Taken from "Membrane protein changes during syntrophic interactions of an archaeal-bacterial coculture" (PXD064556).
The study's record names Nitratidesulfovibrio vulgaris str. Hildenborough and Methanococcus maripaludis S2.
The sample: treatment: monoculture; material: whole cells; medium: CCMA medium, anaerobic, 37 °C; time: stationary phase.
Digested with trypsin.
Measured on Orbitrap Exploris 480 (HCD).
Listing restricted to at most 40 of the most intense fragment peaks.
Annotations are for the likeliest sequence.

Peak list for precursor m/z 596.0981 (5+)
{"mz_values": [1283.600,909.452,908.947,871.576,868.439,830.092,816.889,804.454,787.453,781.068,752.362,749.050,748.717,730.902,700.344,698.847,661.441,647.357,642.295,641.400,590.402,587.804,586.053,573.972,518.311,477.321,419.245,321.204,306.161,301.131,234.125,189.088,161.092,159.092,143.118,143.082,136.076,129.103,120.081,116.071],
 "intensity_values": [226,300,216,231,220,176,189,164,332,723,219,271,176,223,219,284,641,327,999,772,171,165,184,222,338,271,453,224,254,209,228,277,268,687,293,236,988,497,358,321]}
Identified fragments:
ion	m/z
Imm-F	120.081
Imm-Y	136.076
Imm-W	159.092
a2	161.092
b2	189.088
WN internal	301.131
y2	306.161
y3	419.245
y4	518.311
y5	647.357
y19^3	748.717
y19^3+i	749.050
y12^2	752.362
y20^3	781.068
y13^2	816.889
y21^3	830.092
y15^2	908.947
y15^2+i	909.452
Proposed peptides:
#1 STWNFPAVEKAIEGYHHQYAEVIMR | high
Elemental formula: C136H198N36O38S
Theoretical neutral mass: 2975.4388 Da
Share of listed intensity explained: 47%
Backbone bonds with an ion: 11 of 24
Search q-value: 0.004
Source protein: Coenzyme F420 hydrogenase subunit alpha (fruA, Q6LXG9)
Position in protein: 362-386
Protein's organism: Methanococcus maripaludis
Measured neutral mass: 2975.454 Da
Peptide ends: one end was not made by the enzyme
Residues the ladder does not order: S1-T2, W3-N4, A7-K10, A11-I12, G14-A20, M24-R25